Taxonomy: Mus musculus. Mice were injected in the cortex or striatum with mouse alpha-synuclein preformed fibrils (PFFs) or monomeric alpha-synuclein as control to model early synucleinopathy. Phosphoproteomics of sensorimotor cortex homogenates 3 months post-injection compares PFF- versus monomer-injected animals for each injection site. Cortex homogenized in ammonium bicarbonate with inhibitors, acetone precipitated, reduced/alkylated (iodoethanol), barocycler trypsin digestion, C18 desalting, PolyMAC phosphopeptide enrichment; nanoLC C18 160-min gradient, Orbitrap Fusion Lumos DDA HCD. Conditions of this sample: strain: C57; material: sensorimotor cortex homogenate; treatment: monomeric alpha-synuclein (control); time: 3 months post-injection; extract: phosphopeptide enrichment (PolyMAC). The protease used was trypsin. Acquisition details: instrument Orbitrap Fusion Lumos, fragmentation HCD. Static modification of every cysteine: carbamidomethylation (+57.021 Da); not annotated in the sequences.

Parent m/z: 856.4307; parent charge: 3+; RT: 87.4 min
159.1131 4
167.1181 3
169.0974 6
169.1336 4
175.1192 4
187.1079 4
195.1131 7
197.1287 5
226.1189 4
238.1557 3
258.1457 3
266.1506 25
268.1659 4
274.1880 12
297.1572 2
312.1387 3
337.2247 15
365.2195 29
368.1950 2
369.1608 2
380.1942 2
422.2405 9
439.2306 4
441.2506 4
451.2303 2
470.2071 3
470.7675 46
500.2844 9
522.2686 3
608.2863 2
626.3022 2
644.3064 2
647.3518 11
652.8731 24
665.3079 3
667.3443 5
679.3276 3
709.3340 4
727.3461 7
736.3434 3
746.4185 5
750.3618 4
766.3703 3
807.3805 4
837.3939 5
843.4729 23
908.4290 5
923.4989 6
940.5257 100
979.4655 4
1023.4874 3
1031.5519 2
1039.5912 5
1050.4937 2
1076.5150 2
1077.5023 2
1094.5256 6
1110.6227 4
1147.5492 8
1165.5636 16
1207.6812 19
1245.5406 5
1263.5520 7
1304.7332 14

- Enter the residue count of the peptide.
  Number of residues: 25.

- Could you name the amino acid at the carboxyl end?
  Arginine [R].

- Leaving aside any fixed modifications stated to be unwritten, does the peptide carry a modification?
  Modified: yes (phosphorylation on T8).

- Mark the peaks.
  175.1192 = y1+, 274.1880 = y2+, 500.2844 = y4+, 647.3518 = y5+, 746.4185 = y6+, 843.4729 = y7+, 422.2405 = y7++, 940.5257 = y8+, 470.7675 = y8++, 1039.5912 = y9+, 1110.6227 = y10+, 1207.6812 = y11+, 1304.7332 = y12+, 652.8731 = y12++, 187.1079 = b2+, 258.1457 = b3+, 644.3064 = b7+, 1263.5520 = b13+, 923.4989 = y8-NH3+, 169.0974 = b2-H2O+, 626.3022 = b7-H2O+, 727.3461 = b8-H3PO4+, 1023.4874 = b11-H3PO4+, 1094.5256 = b12-H3PO4+, 1165.5636 = b13-H3PO4+, 1245.5406 = b13-H2O+, 159.1131 = a2+, 167.1181 = int. PP-CO, 169.1336 = int. VP-CO, 195.1131 = int. PP, 197.1287 = int. VP, 226.1189 = int. PQ, 266.1506 = int. APP, 268.1659 = int. PAV, 297.1572 = int. PQA, 365.2195 = int. PPAV, 368.1950 = int. PQAA, 439.2306 = int. PQAAA, 441.2506 = int. PPVF, 667.3443 = int. PPVFPE

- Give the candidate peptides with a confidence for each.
  1. SVATGPMT(ph)PQAAAPPAVPPVFPEVR (95%)

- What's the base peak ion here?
  m/z 940.5257: y8+, the last 8 residues (PPVFPEVR), charge 1+.